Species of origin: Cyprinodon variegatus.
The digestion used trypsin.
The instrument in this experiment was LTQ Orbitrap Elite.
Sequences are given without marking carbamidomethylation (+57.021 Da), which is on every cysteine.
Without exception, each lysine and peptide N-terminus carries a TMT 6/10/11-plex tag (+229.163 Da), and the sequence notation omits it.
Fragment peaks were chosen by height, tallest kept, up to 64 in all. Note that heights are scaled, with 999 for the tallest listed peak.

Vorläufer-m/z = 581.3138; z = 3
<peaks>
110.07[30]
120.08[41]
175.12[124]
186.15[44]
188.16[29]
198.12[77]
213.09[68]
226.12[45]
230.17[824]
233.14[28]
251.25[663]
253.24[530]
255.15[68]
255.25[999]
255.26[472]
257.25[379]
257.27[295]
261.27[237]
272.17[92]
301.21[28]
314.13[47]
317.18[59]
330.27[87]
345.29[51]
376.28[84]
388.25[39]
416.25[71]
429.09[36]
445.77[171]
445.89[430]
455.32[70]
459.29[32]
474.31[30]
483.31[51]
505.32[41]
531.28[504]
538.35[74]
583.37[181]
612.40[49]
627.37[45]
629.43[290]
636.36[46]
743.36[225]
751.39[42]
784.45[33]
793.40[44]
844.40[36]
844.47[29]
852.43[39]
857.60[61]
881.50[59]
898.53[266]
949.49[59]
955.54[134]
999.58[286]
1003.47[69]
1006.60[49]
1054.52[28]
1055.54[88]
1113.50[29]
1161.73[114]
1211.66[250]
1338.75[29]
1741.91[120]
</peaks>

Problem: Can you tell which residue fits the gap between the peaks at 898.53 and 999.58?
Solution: Peak-to-peak difference 101.05; matches threonine (T), residue mass 101.05.

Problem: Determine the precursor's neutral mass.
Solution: 1740.920 Da, calculated as (m/z − 1.00728) × 3.

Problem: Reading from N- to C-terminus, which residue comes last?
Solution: Arginine, written R.

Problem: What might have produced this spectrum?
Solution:
- WDPDTPGDKPR - confident, 99%

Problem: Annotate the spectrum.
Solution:
  175.12 y1
  230.17 tag ion
  255.15 y2-NH3
  272.17 y2
  314.13 int(PDT)
  388.25 a1
  416.25 b1
  531.28 b2
  612.40 y3-NH3
  627.37 int(PGDK)
  629.43 y3
  743.36 b4
  784.45 y5-NH3
  844.40 b5
  881.50 y6-NH3
  898.53 y6
  999.58 y7
  1113.50 b8
  1211.66 y9

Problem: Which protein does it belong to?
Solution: Succinate dehydrogenase [ubiquinone] iron-sulfur subunit, mitochondrial (A0A3Q2DIZ9), residues 49 to 59 (other genes whose proteins hold it: 1).